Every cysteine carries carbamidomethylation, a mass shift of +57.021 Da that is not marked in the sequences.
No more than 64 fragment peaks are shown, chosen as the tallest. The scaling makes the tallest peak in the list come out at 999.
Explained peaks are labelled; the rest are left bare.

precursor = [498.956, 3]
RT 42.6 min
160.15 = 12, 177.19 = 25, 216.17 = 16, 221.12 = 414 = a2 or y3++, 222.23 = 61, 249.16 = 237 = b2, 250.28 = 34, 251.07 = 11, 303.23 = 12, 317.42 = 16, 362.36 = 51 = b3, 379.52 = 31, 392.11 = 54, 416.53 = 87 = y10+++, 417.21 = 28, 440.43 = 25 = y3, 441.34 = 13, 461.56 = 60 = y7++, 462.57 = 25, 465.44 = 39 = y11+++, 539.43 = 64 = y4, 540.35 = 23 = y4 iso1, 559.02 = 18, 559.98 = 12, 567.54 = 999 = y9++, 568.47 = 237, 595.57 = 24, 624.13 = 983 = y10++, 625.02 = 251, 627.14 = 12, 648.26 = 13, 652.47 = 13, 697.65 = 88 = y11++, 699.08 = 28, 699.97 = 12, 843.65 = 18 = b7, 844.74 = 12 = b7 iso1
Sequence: TFLPDRLLVHQR (tentative, 50%) or TFLPDRLIVHQR (tentative, 50%)
Neutral mass: 1493.846 Da

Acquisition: The analysed material came from Sus scrofa domesticus. The study characterises the proteomes of boar epididymal spermatozoa, ejaculated spermatozoa and seminal plasma to identify seminal plasma proteins bound to ejaculated sperm. Pooled samples from several boars were separated by SDS-PAGE into 20 gel bands each, and each band was analysed by nanoLC-MS/MS, in technical triplicate for the sperm samples. Sample details: strain: Pietrain; material: epididymal spermatozoa; health: mature fertile; fraction: gel band 18; extract: SDS extraction, SDS-PAGE in-gel tryptic digest. Digested with trypsin. Instrument = LTQ Orbitrap Velos; fragmentation = CID. Expect fragment mass errors of up to 0.5 m/z.